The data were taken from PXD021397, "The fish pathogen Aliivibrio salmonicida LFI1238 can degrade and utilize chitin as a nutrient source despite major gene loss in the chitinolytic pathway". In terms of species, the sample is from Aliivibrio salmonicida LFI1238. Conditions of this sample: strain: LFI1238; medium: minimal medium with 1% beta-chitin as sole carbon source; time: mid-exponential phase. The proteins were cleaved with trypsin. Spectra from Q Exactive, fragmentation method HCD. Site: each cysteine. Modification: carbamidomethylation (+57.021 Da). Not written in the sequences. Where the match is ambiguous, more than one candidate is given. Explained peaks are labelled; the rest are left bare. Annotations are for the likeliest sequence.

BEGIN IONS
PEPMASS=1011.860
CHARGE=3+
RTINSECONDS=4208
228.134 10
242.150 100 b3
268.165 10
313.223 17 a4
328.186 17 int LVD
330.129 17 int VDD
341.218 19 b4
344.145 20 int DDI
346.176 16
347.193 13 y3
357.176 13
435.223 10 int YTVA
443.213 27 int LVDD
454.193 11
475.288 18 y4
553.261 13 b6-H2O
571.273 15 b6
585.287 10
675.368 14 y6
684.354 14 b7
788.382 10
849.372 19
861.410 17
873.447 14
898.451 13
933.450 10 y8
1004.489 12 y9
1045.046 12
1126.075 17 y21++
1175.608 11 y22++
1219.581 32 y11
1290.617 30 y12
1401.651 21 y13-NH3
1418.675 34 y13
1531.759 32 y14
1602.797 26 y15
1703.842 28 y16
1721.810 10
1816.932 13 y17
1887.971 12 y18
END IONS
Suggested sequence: GALVDDIVYTVALTAIQASQAEEAEKAEK
Chance of being right: 99%
PTMs: none; Chemical formula: C132H217N33O48; Calculated monoisotopic mass: 3032.5554 Da; Explained intensity: 78%; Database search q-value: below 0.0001; Source protein: Phosphate acetyltransferase (pta, B6EI60); Species: Aliivibrio salmonicida; Order not fixed by the main ion series: G1-L3, Y9-V11, S19-Q20, A24-E25, A27-K29